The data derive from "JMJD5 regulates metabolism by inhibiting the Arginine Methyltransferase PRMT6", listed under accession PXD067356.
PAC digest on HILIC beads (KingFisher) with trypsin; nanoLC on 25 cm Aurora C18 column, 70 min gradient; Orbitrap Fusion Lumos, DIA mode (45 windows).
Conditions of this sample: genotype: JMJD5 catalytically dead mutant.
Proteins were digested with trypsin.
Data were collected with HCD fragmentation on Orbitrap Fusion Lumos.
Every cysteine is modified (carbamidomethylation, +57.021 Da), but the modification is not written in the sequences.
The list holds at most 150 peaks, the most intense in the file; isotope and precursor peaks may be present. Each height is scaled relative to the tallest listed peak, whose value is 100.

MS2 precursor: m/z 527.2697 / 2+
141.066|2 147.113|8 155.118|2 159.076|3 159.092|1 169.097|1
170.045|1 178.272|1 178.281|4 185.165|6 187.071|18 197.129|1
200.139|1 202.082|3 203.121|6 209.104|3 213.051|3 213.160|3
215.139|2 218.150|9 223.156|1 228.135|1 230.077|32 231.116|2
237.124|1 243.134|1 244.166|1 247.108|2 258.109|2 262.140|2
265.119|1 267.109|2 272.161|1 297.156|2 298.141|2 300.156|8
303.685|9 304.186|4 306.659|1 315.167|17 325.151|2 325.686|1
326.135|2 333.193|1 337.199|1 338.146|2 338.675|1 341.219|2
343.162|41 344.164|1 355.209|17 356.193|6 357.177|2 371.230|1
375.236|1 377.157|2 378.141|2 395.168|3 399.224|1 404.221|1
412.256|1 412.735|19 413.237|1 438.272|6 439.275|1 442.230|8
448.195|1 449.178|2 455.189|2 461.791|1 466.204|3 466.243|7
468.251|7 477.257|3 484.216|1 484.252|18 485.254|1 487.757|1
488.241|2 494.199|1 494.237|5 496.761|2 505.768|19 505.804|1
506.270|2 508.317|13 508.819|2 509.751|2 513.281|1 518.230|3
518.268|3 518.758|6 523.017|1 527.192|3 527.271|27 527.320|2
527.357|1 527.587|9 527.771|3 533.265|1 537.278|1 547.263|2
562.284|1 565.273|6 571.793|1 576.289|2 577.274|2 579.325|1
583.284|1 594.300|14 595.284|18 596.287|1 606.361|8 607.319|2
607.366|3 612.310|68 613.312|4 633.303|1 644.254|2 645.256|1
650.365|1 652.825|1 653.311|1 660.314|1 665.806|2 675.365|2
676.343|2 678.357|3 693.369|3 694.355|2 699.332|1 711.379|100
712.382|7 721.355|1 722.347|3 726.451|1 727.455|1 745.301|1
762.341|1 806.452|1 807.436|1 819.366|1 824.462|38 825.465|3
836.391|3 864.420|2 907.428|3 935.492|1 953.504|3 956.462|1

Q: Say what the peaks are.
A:
mz,ion
147.113,y1+
185.165,int. LV-CO
200.139,y2-H2O+
202.082,a2+
209.104,int. HA
213.160,int. LV
215.139,int. EL-CO
218.150,y2+
228.135,int. VQ
230.077,b2+
243.134,int. EL
258.109,int. QE
267.109,int. EH
306.659,y5++
315.167,a3+
325.151,b3-H2O+
337.199,y3-H2O+
338.146,int. EHA
341.219,int. LVQ
343.162,b3+
344.164,b3+ iso1
355.209,y3+
356.193,y6++
357.177,int. VQE
377.157,int. QEH-H2O
395.168,int. QEH
404.221,y7-NH3++
412.735,y7++
413.237,y7++ iso1
442.230,b4+
466.204,int. QEHA
466.243,y4-H2O+
468.251,y8-H2O++
477.257,y8++
484.252,y4+
485.254,y4+ iso1
494.237,int. VQEH
518.268,p-H2O++
518.758,p-NH3++
527.271,p++
594.300,y5-H2O+
595.284,y5-NH3+
596.287,y5-NH3+ iso1
612.310,y5+
613.312,y5+ iso1
693.369,y6-H2O+
694.355,y6-NH3+
699.332,b6+
711.379,y6+
712.382,y6+ iso1
806.452,y7-H2O+
807.436,y7-NH3+
819.366,b7-NH3+
824.462,y7+
825.465,y7+ iso1
836.391,b7+
907.428,b8+
935.492,y8-H2O+
953.504,y8+

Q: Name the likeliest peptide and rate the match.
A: (carb)-GELVQEHAK
Match probability: 85%
Alternatives: none found